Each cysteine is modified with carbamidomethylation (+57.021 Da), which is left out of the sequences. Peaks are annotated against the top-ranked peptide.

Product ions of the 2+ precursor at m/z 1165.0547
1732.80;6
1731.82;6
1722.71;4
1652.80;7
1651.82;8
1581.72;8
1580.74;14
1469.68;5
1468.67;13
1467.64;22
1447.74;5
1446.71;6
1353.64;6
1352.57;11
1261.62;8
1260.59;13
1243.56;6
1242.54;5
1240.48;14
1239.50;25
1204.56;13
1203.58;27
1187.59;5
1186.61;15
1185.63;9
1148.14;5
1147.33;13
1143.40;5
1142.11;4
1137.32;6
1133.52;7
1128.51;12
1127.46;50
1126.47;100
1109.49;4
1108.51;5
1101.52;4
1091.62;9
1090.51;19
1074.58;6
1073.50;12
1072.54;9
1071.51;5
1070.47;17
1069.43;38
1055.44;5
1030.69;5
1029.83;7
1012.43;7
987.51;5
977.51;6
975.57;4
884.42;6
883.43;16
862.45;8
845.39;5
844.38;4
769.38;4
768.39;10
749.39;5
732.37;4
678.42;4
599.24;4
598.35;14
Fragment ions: 1126.47 -> y10, 1127.46 -> y10 13C, 1069.43 -> y9, 1203.58 -> b11, 1239.50 -> y11, 1467.64 -> y13, 1090.51 -> b10, 1070.47 -> y9 13C, 883.43 -> y7, 1186.61 -> b11-NH3, 598.35 -> y4, 1580.74 -> y14, 1240.48 -> y11 13C, 1204.56 -> b11 13C, 1468.67 -> y13 13C, 1260.59 -> b12, 1073.50 -> b10-NH3, 1352.57 -> y12, 768.39 -> y6, 1185.63 -> b11-H2O, 1091.62 -> b10 13C, 1072.54 -> b10-H2O, 1651.82 -> y15, 862.45 -> b8, 1261.62 -> b12 13C, 1581.72 -> y14 13C, 1652.80 -> y15 13C, 1012.43 -> y8, 884.42 -> y7 13C, 1353.64 -> y12 13C, 1243.56 -> b12-NH3, 1074.58 -> b10-NH3 13C, 1446.71 -> b14, 1731.82 -> b17, 1732.80 -> b17 13C, 977.51 -> b9, 1108.51 -> y10-H2O, 845.39 -> b8-NH3, 1242.54 -> b12-H2O, 749.39 -> b7, 1447.74 -> b14 13C, 1187.59 -> b11-NH3 13C, 678.42 -> b6, 844.38 -> b8-H2O, 975.57 -> y18 2+, 599.24 -> y4 13C, 732.37 -> b7-NH3, 769.38 -> y6 13C
Possible sequences:
#1 DTYLNAALDLLGGEDGLCQYK: 0.99
Modifications: only the fixed ones
Formula: C101H157N25O36S
Error: +0.2 ppm
Bonds covered: 12 of 20
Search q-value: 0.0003
Cleavage: one end was not made by the enzyme

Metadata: Sample details: run type: standard; material: synthetic tryptic peptide pool. The peptide ions were fragmented by CID; the mass spectrometer was Orbitrap Fusion ETD. MS2 resolution: low (0.5 m/z tolerance). The peptides are synthetic standards.